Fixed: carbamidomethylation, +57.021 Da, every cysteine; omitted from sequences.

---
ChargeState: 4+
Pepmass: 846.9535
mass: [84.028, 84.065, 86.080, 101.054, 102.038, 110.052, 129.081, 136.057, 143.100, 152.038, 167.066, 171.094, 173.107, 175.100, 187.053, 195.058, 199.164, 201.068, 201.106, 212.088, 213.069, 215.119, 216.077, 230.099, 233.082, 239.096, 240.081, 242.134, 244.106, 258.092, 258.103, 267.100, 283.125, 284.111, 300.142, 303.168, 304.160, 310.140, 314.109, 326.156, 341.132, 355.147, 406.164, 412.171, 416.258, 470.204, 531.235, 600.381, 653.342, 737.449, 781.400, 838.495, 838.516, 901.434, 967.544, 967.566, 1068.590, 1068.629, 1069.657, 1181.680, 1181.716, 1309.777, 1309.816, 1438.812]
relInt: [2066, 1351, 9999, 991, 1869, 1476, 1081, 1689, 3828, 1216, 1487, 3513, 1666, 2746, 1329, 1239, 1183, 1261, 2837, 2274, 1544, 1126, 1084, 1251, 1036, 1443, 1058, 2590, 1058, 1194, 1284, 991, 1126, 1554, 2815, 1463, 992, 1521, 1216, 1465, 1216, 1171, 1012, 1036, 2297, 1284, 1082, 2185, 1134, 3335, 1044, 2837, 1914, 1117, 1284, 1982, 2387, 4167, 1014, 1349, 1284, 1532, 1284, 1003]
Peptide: GLDM(ox)ASKNSQDGISLIQTAEGALTETHAILQR [low]
Neutral mass: 3383.785 Da
Labelled peaks: 600.381 [y5] | 737.449 [y6] | 838.495 [y7] | 967.544 [y8] | 1068.590 [y9] | 1181.680 [y10]

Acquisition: Biological source: Bacillus subtilis. The digesting enzyme was trypsin. MS used: TripleTOF 5600.